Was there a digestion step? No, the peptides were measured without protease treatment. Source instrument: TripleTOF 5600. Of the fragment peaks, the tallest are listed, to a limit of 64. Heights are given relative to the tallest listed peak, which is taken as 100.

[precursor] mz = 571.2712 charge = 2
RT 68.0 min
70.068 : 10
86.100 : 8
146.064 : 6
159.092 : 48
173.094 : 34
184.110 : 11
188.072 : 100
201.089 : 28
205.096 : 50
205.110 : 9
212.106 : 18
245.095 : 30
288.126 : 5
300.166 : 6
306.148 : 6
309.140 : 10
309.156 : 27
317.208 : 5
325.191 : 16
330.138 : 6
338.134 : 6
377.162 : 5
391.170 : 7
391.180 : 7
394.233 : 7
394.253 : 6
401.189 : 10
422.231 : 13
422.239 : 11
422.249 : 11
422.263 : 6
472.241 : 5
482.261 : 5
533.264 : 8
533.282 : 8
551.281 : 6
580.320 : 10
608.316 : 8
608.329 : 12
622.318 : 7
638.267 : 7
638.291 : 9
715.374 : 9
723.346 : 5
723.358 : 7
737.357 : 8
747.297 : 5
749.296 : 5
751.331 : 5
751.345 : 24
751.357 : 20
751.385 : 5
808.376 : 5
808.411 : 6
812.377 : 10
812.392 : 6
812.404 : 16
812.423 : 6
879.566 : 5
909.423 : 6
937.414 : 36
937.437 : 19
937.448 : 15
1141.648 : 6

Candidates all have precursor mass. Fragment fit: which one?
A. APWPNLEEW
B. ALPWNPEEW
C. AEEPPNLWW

Choice C, AEEPPNLWW.

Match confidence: confident, 99%
Peak assignments:
ion	m/z
y1	205.096
y2	391.180
y5	715.374
y6	812.404
b2	201.089
b3	330.138
b6	638.267
b7	751.357
b8	937.437
a2	173.094
a7	723.358
PPN internal	309.156
PNL internal	325.191
PPNL internal	422.239
PPNLW internal	608.316
imm P	70.068
imm W	159.092